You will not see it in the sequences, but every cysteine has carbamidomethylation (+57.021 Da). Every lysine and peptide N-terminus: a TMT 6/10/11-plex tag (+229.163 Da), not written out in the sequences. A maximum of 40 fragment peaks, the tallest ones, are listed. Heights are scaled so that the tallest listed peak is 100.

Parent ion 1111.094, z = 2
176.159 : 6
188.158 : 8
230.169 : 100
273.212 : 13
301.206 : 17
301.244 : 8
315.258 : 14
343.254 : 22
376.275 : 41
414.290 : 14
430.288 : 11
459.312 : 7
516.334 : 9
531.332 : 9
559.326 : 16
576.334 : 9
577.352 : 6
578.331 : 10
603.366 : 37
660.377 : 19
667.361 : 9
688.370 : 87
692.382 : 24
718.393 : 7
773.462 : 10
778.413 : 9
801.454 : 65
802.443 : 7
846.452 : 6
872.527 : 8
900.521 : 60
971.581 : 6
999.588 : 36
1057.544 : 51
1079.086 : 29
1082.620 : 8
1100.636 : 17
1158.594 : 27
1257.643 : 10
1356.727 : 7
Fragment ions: 230.17 cleaved tag, 688.37 b4, 801.45 b5, 900.52 b6, 1057.54 y8-CH4SO, 376.28 y1, 603.37 y4-CH4SO, 999.59 b7, 1079.09 precursor-CH4SO++, 1158.59 y9-CH4SO, 343.25 b1, 660.38 a4, 1100.64 b8, 559.33 b3, 315.26 a1, 430.29 b2, 773.46 a5, 516.33 y3-CH4SO, 531.33 a3, 667.36 y4, 872.53 a6, 1082.62 b8-H2O, 718.39 y5-CH4SO, 459.31 y2-CH4SO, 1356.73 y11-CH4SO, 846.45 y6-CH4SO
Peptide: LSEEIVVTPNQDSGM[+15.9949]K
Estimated probability: 0.99
Alternatives: none close
Mods: oxidation on M15
Formula: C89[13C]8H163N21[15N]2O33S
Explained intensity: 83%
Backbone bonds with an ion: 10 of 15
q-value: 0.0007

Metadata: The study covers Homo sapiens and Mus musculus. Experimental condition: method: TMT isobaric labelling, high pH reversed-phase fractionation, nanoLC-MS/MS DDA; fraction: fraction 10. Peptides were produced with trypsin as the protease. The experiment used HCD for fragmentation.